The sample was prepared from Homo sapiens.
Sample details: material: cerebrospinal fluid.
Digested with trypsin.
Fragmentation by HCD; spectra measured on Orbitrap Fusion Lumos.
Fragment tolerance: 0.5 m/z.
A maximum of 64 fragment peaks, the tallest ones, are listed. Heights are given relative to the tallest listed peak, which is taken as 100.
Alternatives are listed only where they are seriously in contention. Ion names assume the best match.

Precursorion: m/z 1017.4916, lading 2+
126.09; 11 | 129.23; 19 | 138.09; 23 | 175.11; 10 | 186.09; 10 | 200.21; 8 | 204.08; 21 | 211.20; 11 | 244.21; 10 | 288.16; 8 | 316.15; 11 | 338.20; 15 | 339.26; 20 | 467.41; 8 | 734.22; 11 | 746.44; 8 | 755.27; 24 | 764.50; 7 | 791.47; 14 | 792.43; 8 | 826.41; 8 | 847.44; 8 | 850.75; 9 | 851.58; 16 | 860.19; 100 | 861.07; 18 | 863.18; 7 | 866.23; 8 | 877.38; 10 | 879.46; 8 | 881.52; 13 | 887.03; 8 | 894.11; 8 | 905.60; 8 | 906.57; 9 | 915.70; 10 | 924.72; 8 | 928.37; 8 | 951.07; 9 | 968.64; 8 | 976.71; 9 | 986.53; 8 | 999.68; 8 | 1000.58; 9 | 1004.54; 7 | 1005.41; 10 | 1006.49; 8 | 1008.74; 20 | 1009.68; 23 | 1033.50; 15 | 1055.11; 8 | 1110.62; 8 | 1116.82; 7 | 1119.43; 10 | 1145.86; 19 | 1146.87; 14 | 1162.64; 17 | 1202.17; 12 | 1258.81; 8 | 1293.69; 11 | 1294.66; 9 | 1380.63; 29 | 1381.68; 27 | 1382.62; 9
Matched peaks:
y15++: 860.19
y12: 1380.63
y12 13C: 1381.68
precursor-H2O++: 1008.74
y10: 1162.64
y2: 338.20
y9: 1033.50
y7: 791.47
b2: 316.15
y11: 1293.69
y1: 175.11
y11 13C: 1294.66
y16++: 924.72
y8: 905.60
y7 13C: 792.43
a2: 288.16
Candidate: WEPLKSMEQNGPGLEYR (0.99)
Modifications: none | Formula: C90H136N24O28S | Error: +0.5 ppm | Explained intensity: 37% | Bonds covered: 10 of 16 | Organism: Homo sapiens | Measured neutral mass: 2032.969 Da